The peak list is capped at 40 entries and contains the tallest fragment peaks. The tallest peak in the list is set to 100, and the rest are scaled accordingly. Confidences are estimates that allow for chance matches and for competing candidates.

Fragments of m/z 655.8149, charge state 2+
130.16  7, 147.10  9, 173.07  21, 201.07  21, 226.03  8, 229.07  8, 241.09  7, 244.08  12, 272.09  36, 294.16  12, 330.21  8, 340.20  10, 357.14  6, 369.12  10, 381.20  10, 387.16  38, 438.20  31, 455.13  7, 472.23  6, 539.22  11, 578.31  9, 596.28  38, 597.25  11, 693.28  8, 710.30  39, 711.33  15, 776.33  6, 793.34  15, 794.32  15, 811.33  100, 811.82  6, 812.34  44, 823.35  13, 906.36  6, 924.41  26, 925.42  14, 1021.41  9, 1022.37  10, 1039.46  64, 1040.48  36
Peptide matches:
* DGVDITNGTGSFK (99%)
Theoretical neutral mass: 1309.6150 Da; Organism: Trichodesmium erythraeum; Neutral mass: 1309.615 Da
Assignments:
130.16  7 [y1-NH3], 147.10  9 [y1], 173.07  21 [b2], 201.07  21 [unassigned], 226.03  8 [unassigned], 229.07  8 [unassigned], 241.09  7 [unassigned], 244.08  12 [a3], 272.09  36 [b3], 294.16  12 [y2], 330.21  8 [unassigned], 340.20  10 [unassigned], 357.14  6 [unassigned], 369.12  10 [b4-H2O], 381.20  10 [y3], 387.16  38 [b4], 438.20  31 [y4], 455.13  7 [unassigned], 472.23  6 [a5], 539.22  11 [y5], 578.31  9 [y6-H2O], 596.28  38 [y6], 597.25  11 [y6 isotope], 693.28  8 [y7-NH3], 710.30  39 [y7], 711.33  15 [y7 isotope], 776.33  6 [unassigned], 793.34  15 [y8-H2O], 794.32  15 [y8-NH3], 811.33  100 [y8], 811.82  6 [unassigned], 812.34  44 [unassigned], 823.35  13 [unassigned], 906.36  6 [y9-H2O], 924.41  26 [y9], 925.42  14 [y9 isotope], 1021.41  9 [y10-H2O], 1022.37  10 [y10-NH3], 1039.46  64 [y10], 1040.48  36 [y10 isotope]

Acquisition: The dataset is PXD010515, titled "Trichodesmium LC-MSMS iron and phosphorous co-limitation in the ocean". The sample comes from Trichodesmium erythraeum IMS101. The protease here was trypsin. Recorded on Orbitrap Fusion. Low-resolution MS/MS; allow 0.5 m/z on fragment masses.